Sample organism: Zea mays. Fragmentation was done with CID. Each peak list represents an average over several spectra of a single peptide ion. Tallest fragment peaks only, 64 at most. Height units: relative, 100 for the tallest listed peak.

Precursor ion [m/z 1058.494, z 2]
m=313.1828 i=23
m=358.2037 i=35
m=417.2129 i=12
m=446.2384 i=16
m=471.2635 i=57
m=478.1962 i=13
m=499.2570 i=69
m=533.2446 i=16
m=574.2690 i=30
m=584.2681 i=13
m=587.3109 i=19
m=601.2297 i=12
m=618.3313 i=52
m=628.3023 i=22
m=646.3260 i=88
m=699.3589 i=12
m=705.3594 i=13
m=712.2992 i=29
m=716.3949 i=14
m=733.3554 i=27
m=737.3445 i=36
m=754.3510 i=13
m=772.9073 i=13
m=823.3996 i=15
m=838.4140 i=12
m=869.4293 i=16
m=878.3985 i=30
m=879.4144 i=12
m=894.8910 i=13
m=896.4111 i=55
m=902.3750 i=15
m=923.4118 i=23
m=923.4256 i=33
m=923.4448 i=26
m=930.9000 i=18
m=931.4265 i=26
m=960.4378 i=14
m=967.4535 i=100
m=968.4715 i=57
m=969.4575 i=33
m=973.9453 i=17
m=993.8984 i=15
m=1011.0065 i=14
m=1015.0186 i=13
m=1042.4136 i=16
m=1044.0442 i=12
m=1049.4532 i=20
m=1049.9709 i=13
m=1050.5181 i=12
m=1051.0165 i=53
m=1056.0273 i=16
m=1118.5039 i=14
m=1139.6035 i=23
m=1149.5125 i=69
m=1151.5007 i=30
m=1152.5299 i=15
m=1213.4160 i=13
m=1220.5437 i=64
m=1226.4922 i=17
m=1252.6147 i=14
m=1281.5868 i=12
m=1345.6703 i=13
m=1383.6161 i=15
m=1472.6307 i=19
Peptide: AALGWFSYAPEWYESPNK, probability 99%
Stretches of unproven order: A1-L3, P10-E11, E14-S15, P16-K18
Annotation:
m=313.1828 i=23 "b4"
m=358.2037 i=35 "y3"
m=417.2129 i=12 "unknown"
m=446.2384 i=16 "unknown"
m=471.2635 i=57 "a5"
m=478.1962 i=13 "internal-GWFS"
m=499.2570 i=69 "b5"
m=533.2446 i=16 "unknown"
m=574.2690 i=30 "y5"
m=584.2681 i=13 "unknown"
m=587.3109 i=19 "unknown"
m=601.2297 i=12 "unknown"
m=618.3313 i=52 "a6"
m=628.3023 i=22 "b6-H2O"
m=646.3260 i=88 "b6"
m=699.3589 i=12 "unknown"
m=705.3594 i=13 "a7"
m=712.2992 i=29 "unknown"
m=716.3949 i=14 "unknown"
m=733.3554 i=27 "b7"
m=737.3445 i=36 "y6"
m=754.3510 i=13 "unknown"
m=772.9073 i=13 "unknown"
m=823.3996 i=15 "unknown"
m=838.4140 i=12 "unknown"
m=869.4293 i=16 "unknown"
m=878.3985 i=30 "b8-H2O"
m=879.4144 i=12 "b8-H2O 13C"
m=894.8910 i=13 "unknown"
m=896.4111 i=55 "b8"
m=902.3750 i=15 "y14^2"
m=923.4118 i=23 "unknown"
m=923.4256 i=33 "y7"
m=923.4448 i=26 "unknown"
m=930.9000 i=18 "y15^2"
m=931.4265 i=26 "unknown"
m=960.4378 i=14 "unknown"
m=967.4535 i=100 "b9"
m=968.4715 i=57 "b9 13C"
m=969.4575 i=33 "unknown"
m=973.9453 i=17 "unknown"
m=993.8984 i=15 "unknown"
m=1011.0065 i=14 "unknown"
m=1015.0186 i=13 "unknown"
m=1042.4136 i=16 "unknown"
m=1044.0442 i=12 "unknown"
m=1049.4532 i=20 "precursor-H2O^2"
m=1049.9709 i=13 "precursor-NH3^2"
m=1050.5181 i=12 "unknown"
m=1051.0165 i=53 "unknown"
m=1056.0273 i=16 "unknown"
m=1118.5039 i=14 "unknown"
m=1139.6035 i=23 "unknown"
m=1149.5125 i=69 "y9"
m=1151.5007 i=30 "unknown"
m=1152.5299 i=15 "unknown"
m=1213.4160 i=13 "unknown"
m=1220.5437 i=64 "y10"
m=1226.4922 i=17 "unknown"
m=1252.6147 i=14 "unknown"
m=1281.5868 i=12 "unknown"
m=1345.6703 i=13 "unknown"
m=1383.6161 i=15 "y11"
m=1472.6307 i=19 "unknown"